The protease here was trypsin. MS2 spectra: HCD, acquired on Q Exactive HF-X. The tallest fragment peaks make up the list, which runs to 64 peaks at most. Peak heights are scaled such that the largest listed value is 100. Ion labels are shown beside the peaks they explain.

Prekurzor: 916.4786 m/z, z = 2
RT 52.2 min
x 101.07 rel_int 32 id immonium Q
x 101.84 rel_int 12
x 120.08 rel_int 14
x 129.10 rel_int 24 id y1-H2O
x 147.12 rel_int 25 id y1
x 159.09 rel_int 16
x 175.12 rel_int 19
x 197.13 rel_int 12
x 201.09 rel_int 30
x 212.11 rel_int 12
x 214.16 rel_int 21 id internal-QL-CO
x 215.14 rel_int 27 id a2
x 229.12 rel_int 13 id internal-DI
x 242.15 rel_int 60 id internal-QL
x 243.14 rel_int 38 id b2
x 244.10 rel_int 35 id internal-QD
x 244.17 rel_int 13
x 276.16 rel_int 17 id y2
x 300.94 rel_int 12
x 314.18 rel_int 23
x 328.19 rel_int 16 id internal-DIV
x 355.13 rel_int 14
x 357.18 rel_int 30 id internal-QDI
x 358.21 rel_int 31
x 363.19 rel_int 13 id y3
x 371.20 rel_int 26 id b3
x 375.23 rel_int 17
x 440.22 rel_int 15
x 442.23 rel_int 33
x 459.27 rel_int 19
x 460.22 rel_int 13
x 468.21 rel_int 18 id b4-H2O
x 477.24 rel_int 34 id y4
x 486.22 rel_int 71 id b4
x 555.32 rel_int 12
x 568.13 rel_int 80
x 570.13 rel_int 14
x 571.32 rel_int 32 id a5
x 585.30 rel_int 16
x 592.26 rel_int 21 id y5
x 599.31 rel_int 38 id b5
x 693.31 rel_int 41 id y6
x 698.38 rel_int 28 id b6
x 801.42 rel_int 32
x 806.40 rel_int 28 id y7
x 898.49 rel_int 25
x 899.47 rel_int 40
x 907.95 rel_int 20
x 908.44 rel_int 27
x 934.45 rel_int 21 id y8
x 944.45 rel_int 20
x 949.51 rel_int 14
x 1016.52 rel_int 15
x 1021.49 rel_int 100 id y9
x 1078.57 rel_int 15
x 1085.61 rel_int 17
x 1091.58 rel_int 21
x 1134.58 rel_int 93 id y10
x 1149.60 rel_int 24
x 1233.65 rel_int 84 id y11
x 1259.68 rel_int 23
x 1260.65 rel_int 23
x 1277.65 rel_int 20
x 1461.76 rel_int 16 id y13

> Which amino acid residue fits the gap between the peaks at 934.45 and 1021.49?
Measured gap 87.04 versus residue mass 87.03: a match to serine (S).

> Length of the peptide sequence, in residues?
A total of 16 residues.

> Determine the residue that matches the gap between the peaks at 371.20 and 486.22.
They sit 115.02 apart, and that matches aspartate (D) (residue mass 115.03).

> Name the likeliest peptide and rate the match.
1. LEQDIVLSQLTDNSEK	confident

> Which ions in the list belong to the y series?
y1, y2, y3, y4, y5, y6, y7, y8, y9, y10, y11 and y13.

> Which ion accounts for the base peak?
m/z 1021.49 is identified as y9, representing the last 9 residues (SQLTDNSEK), charge 1+.

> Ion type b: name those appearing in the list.
b2, b3, b4, b5 and b6.